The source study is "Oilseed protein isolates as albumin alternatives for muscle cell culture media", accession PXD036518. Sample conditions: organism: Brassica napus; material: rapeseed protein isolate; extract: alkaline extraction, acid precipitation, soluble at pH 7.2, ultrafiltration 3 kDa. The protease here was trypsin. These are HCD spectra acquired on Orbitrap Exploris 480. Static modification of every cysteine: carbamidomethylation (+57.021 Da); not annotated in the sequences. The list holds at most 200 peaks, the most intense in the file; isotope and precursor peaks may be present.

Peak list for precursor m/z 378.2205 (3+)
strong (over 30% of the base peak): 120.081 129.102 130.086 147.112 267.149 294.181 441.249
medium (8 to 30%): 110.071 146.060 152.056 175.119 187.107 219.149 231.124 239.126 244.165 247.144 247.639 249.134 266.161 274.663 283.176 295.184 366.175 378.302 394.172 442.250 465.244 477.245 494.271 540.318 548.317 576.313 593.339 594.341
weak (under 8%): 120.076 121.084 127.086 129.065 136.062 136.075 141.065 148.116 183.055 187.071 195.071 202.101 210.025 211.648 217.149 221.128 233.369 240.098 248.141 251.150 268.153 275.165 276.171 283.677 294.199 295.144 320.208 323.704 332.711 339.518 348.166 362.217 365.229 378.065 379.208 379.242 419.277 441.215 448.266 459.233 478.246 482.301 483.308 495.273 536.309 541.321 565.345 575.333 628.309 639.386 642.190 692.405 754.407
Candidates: {"KHLDVVFFK": "99%"}
Intensity explained: 73% | Observed mass: 1131.640 Da
Fragment annotation:
y1 +K	147.112
y2 +F	294.181
y3 +F	441.249
y3^2	221.128
y4 +V	540.318
y5 +V	639.386
y6 +D	754.407
b2 +KH	266.161
b4 +LD	494.271
b4^2	247.639
b5 +V	593.339
b6 +V	692.405
y1-H2O	129.102
y1-NH3	130.086
y2-H2O	276.171
b2-NH3	249.134
b3-NH3	362.217
b4-NH3	477.245
b4-NH3^2	239.126
b5-H2O	575.333
b5-NH3	576.313
a5	565.345
int. VF-CO	219.149
int. VF	247.144
int. HL	251.150
int. FF-CO	267.149
int. FF	295.144
int. HLD	366.175
int. HLDV	465.244
immonium H	110.071
immonium F	120.081
immonium F M+1	121.084
y1 M+1	148.116
b4^2 M+1	248.141
int. FF-CO M+1	268.153
y2 M+1	295.184
y3 M+1	442.250
b4-NH3 M+1	478.246
b4 M+1	495.273
y4 M+1	541.321
b5 M+1	594.341